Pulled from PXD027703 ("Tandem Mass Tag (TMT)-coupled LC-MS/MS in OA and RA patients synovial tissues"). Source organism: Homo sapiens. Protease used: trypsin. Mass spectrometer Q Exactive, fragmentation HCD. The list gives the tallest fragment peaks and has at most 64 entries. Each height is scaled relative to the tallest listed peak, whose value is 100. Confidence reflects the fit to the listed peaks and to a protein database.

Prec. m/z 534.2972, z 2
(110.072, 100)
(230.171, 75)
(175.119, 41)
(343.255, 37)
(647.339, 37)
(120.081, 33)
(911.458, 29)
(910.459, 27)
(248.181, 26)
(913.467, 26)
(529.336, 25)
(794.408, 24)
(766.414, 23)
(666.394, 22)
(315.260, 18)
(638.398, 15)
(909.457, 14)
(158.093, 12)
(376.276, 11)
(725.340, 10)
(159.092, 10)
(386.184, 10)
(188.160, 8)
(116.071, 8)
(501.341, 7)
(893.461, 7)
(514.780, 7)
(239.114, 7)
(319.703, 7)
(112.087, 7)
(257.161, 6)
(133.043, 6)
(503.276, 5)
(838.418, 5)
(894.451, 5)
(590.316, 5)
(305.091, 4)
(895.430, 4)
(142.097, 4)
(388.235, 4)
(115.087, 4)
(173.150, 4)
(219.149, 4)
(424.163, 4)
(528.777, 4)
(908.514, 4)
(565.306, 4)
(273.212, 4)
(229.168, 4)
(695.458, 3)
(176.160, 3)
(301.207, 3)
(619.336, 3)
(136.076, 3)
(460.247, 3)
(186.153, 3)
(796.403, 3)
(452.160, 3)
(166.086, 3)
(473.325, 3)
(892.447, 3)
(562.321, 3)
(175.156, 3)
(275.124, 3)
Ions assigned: 175.119 y1 +R; 565.306 y5; 725.340 y6 +C[+57.0215]; 343.255 b1 +[+229.1629]-L; 590.316 b3 +C[+57.0215]S; 647.339 b4 +G; 794.408 b5 +F; 158.093 y1-NH3; 257.161 y2-NH3; 315.260 a1; 562.321 a3; 766.414 a5; 305.091 internal C[+57.0215]SG; 452.160 internal C[+57.0215]SGF; 112.087 imm(R-NH3); 120.081 imm(F); 133.043 imm(C(cam)); 230.171 tag ion
Sequences that fit:
  [+229.1629]-LC[+57.0215]SGFVR (99%)
Molecular formula: C44[13C]4H79N12[15N]O12S; Calculated mass: 1066.5796 Da; Share of listed intensity explained: 43%; Cleavages seen: 6 of 6; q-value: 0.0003; Organism: Homo sapiens; Precursor neutral mass: 1066.580 Da